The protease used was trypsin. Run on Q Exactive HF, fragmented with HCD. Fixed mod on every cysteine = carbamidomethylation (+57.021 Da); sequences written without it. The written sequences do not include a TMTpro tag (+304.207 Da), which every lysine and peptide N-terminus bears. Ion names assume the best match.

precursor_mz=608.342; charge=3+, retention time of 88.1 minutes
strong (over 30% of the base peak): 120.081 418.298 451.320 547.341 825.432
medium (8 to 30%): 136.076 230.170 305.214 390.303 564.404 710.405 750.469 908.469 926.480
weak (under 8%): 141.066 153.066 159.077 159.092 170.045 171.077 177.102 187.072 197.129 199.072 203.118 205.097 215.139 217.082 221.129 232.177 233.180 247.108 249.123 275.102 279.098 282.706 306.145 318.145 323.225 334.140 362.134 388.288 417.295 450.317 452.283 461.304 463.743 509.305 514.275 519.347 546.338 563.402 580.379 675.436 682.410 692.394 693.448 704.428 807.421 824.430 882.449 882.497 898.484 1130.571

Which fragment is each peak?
{"451.320": "y(1)", "564.404": "y(2)", "282.706": "y(2)++", "693.448": "y(3)", "750.469": "y(4)", "418.298": "b(1)", "547.341": "b(2)", "710.405": "b(3)", "825.432": "b(4)", "926.480": "b(5)", "1130.571": "b(7)", "675.436": "y(3)-H2O", "692.394": "b(3)-H2O", "807.421": "b(4)-H2O", "908.469": "b(5)-H2O", "390.303": "a(1)", "519.347": "a(2)", "682.410": "a(3)", "898.484": "a(5)", "159.077": "internal GE-CO", "177.102": "internal FG-CO", "187.072": "internal GE", "199.072": "internal DT-H2O", "205.097": "internal FG", "217.082": "internal DT", "221.129": "internal TF-CO", "249.123": "internal TF", "279.098": "internal YD", "306.145": "internal TFG", "334.140": "internal FGE", "120.081": "imm(F)", "136.076": "imm(Y)", "305.214": "whole tag"}

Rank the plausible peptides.
IEYDTFGELK
Conf.: almost certain, 99%

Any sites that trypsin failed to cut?
There are none.